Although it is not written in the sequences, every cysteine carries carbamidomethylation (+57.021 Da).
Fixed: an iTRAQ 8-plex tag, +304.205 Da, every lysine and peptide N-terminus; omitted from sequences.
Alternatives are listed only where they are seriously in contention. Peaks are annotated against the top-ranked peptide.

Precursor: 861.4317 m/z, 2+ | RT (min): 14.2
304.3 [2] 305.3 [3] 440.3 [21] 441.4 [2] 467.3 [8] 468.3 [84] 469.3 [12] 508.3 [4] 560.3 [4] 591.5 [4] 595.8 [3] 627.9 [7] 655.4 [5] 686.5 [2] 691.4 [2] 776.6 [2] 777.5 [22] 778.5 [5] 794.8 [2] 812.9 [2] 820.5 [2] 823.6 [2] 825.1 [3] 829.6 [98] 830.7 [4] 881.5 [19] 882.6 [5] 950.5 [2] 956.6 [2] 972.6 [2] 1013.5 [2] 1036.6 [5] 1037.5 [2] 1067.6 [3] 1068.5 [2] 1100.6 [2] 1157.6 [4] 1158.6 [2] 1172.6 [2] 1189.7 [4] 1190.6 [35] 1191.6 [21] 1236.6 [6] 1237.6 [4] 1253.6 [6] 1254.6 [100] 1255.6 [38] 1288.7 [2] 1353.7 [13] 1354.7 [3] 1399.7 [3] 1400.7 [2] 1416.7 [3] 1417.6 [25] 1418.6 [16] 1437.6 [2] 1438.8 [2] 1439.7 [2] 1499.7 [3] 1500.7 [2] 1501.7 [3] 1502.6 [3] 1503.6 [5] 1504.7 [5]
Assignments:
  508.3 y2 +GK
  655.4 y3 +M[Oxidation]
  956.6 y6 +DGE
  1013.5 y7 +G
  1100.6 y8 +S
  1157.6 y9 +G
  1254.6 y10 +P
  627.9 y10++
  468.3 b1 +Y
  881.5 b6
  1067.6 b8 +GE
  823.6 y5-H2O
  1236.6 y10-H2O
  691.4 b4-H2O
  1253.6 b10-H2O
  440.3 a1
  469.3 b1 13C
  882.6 b6 13C
  1068.5 b8 13C
  1158.6 y9 13C
  1255.6 y10 13C
Top candidate: YPGSGDGEM[Oxidation]GK (confidence 99%)
PTMs: oxidation on M9
Elemental formula: C59[13C]14H116N18[15N]2O25S
Theoretical neutral mass: 1720.8552 Da
Precursor error: -3.7 ppm
Measured neutral mass: 1720.849 Da

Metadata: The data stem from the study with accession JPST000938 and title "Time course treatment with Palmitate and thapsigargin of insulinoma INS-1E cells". Biological source: Rattus rattus. Experimental condition: material: INS-1E insulinoma cells; strain: INS-1E. The proteins had been digested by trypsin. The mass spectrometer used was LTQ Orbitrap Velos, with CID as the fragmentation method. Fragment masses are of low resolution, good to about 0.5 m/z.